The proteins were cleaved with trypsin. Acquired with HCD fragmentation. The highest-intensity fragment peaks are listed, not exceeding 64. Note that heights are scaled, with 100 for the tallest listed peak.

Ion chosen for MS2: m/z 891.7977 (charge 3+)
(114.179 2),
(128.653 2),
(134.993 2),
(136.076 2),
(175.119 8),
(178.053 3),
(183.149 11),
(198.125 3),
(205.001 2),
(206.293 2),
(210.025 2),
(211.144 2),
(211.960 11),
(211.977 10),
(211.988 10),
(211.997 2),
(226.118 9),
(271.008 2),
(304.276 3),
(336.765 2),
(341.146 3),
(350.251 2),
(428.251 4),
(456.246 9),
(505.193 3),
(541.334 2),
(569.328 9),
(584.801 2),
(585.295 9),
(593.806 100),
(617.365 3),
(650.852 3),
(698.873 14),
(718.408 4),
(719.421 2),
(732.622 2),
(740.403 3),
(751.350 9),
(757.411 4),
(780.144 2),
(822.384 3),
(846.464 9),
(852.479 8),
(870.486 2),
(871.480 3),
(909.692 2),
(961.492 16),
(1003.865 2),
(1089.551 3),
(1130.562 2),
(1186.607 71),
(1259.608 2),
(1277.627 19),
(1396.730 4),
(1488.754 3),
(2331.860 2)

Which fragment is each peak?
imm Y 136.076 | y(1) 175.119 | internal-PL-CO 183.149 | internal-PQ-CO 198.125 | internal-PL 211.144 | internal-PQ 226.118 | internal-PQD 341.146 | a(5) 428.251 | b(5) 456.246 | internal-YDEP 505.193 | a(6) 541.334 | b(6) 569.328 | y(10)-H2O^2 584.801 | y(10)-NH3^2 585.295 | y(10)^2 593.806 | y(5) 617.365 | y(12)^2 698.873 | y(6) 718.408 | b(8) 757.411 | y(7) 846.464 | b(9)-H2O 852.479 | b(9) 870.486 | y(8) 961.492 | y(9) 1089.551 | b(11)-H2O 1130.562 | y(10) 1186.607 | b(12)-H2O 1259.608 | b(12) 1277.627 | y(12) 1396.730

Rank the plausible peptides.
N[Deamidated]GLGLISTIYDEPLPQDQTESLLR, probability 99%

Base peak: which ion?
mz=593.806; ion=y(10)^2; description=the last 10 residues (PQDQTESLLR), charge 2+

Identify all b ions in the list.
b5, b6, b8, b9 and b12.

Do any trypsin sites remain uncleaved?
No, none.

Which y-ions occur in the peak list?
y1, y5, y6, y7, y8, y9, y10 and y12.